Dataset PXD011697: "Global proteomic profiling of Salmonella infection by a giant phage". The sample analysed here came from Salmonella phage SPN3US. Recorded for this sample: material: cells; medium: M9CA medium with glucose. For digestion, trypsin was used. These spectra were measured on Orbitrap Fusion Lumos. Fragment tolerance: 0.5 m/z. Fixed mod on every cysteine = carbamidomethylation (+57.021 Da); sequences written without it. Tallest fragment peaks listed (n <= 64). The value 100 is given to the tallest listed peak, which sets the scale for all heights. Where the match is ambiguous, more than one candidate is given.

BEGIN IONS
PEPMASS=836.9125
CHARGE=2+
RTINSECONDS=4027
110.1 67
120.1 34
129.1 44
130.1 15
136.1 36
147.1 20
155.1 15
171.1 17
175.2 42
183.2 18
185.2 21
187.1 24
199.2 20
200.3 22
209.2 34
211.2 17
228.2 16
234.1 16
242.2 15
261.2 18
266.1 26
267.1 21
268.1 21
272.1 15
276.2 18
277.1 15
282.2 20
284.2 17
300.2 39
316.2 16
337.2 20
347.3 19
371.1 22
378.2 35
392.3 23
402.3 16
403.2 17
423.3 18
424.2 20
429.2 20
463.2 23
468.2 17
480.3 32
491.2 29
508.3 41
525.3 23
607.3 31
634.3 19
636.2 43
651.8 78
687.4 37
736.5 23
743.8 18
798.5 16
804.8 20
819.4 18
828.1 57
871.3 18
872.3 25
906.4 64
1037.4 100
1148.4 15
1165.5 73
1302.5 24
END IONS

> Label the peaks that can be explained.
- 175.2: y1 +R
- 276.2: y2 +T
- 607.3: y5 +SLM
- 736.5: y6 +E
- 906.4: y8 +GI
- 1037.4: y9 +M
- 1165.5: y10 +Q
- 1302.5: y11 +H
- 651.8: y11^2+
- 687.4: y12^2+ +A
- 743.8: y13^2+ +I
- 187.1: b2 +DA
- 300.2: b3 +I
- 371.1: b4 +A
- 508.3: b5 +H
- 636.2: b6 +Q
- 1148.4: y10-17
- 282.2: b3-18
- 272.1: a3
- 480.3: a5
- 828.1: precursor-18^2+
- 110.1: Imm-H

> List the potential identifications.
DAIAHQMGIESLMTR
Reliability: 99%

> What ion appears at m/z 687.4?
m/z 687.4 corresponds to y12^2+, i.e. the last 12 residues (AHQMGIESLMTR), charge 2+.

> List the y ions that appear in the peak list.
y1, y2, y5, y6, y8, y9, y10, y11, y12 and y13.